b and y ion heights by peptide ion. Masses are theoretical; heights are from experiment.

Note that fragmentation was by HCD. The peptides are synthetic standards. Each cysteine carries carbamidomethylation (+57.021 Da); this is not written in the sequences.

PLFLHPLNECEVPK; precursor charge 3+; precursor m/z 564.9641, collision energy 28
```
  147.113/29% "y1"
  211.144/43% "b2"
  244.166/84% "y2"
  343.234/6% "y3"
  353.208/6% "b6^2+"
  358.213/13% "b3"
  409.750/6% "b7^2+"
  471.297/9% "b4"
  543.268/80% "y9^2+"
  608.355/40% "b5"
  611.308/11% "b10^2+"
  611.798/36% "y10^2+"
  668.340/24% "y11^2+"
  675.829/27% "b11^2+"
  725.363/11% "b12^2+"
  741.874/100% "y12^2+"
  773.890/12% "b13^2+"
  798.416/75% "y13^2+"
  875.393/26% "y7"
  1085.530/34% "y9"
```

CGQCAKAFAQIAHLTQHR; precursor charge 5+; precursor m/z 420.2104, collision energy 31
```
  156.593/3% "y2^2+"
  175.119/46% "y1"
  218.059/15% "b2"
  288.160/2% "y7^3+"
  312.178/32% "y2"
  327.688/10% "y5^2+"
  346.118/22% "b3"
  353.144/2% "b6^2+"
  388.663/17% "b7^2+"
  396.217/75% "y6^2+"
  431.736/54% "y7^2+"
  440.236/18% "y3"
  441.242/4% "y11^3+"
  462.197/8% "b8^2+"
  488.278/35% "y8^2+"
  497.715/10% "b9^2+"
  506.149/7% "b4"
  541.284/89% "y4"
  552.307/9% "y9^2+"
  577.186/17% "b5"
  587.826/23% "y10^2+"
  654.368/100% "y5"
  661.360/5% "y11^2+"
  696.878/4% "y12^2+"
  776.318/15% "b7"
  791.427/21% "y6"
  862.464/17% "y7"
  923.386/4% "b8"
  975.548/3% "y8"
  994.423/3% "b9"
```

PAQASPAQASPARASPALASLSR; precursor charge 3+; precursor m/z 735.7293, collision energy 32
```
  169.097/18% "b2"
  175.119/11% "y1"
  297.156/34% "b3"
  368.193/12% "b4"
  455.225/11% "b5"
  648.873/4% "y13^2+"
  692.389/5% "y14^2+"
  727.907/13% "y15^2+"
  791.937/7% "y16^2+"
  827.455/8% "y17^2+"
  875.982/100% "y18^2+"
  919.498/63% "y19^2+"
  955.016/44% "y20^2+"
  1019.045/23% "y21^2+"
  1054.564/19% "y22^2+"
```

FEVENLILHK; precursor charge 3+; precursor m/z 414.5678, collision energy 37
```
  142.589/1% "y2^2+"
  147.113/51% "y1"
  199.132/1% "y3^2+"
  277.118/100% "b2"
  284.172/100% "y2"
  376.187/19% "b3"
  397.256/60% "y3"
  505.229/6% "b4"
  510.340/32% "y4"
  619.272/3% "b5"
  623.424/9% "y5"
  732.356/1% "b6"
  737.467/9% "y6"
  866.509/7% "y7"
```

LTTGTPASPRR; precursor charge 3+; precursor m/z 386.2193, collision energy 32
```
  175.119/27% "y1"
  214.640/2% "y3^2+"
  215.139/16% "b2"
  258.156/2% "y4^2+"
  293.675/2% "y5^2+"
  342.201/100% "y6^2+"
  392.725/17% "y7^2+"
  421.236/34% "y8^2+"
  428.273/8% "y3"
  471.759/92% "y9^2+"
  491.769/2% "b10^2+"
  515.305/7% "y4"
  522.283/48% "y10^2+"
  586.342/7% "y5"
  683.395/33% "y6"
  841.464/5% "y8"
```